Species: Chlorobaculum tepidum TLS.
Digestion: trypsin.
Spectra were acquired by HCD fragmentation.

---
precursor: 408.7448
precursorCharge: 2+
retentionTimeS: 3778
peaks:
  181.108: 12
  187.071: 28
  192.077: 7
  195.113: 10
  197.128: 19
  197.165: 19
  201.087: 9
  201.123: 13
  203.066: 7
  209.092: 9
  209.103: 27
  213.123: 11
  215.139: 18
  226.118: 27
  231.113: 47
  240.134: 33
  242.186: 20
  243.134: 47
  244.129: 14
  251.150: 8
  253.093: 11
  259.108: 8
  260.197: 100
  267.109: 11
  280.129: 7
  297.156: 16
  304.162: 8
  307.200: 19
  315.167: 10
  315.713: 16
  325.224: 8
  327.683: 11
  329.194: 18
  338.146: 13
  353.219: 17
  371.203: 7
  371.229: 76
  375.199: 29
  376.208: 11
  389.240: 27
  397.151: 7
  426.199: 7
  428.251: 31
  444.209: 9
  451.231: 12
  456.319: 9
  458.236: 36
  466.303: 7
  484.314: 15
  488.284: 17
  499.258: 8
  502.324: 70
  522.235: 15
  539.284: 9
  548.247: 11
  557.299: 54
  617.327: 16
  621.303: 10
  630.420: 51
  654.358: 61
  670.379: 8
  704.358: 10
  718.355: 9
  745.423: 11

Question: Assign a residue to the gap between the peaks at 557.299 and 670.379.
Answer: Spacing 113.080 -> leucine or isoleucine (L/I), residue mass 113.084.

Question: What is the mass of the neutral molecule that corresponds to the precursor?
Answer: It is 815.475 Da, since (m/z − 1.00728) × 2 gives that value.

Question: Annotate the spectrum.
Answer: 260.197 [y(2)] | 389.240 [y(3)] | 502.324 [y(4)] | 630.420 [y(5)] | 315.713 [y(5)^2+] | 187.071 [b(2)] | 315.167 [b(3)] | 428.251 [b(4)] | 557.299 [b(5)] | 670.379 [b(6)] | 242.186 [y(2)-18] | 371.229 [y(3)-18] | 484.314 [y(4)-18] | 307.200 [y(5)-17^2+] | 297.156 [b(3)-18] | 539.284 [b(5)-18] | 215.139 [internal LE-28] | 243.134 [internal LE]

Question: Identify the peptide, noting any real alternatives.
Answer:
  GEKLELK (95%)

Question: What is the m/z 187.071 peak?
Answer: mz=187.071; ion=b(2); description=the first 2 residues (GE), charge 1+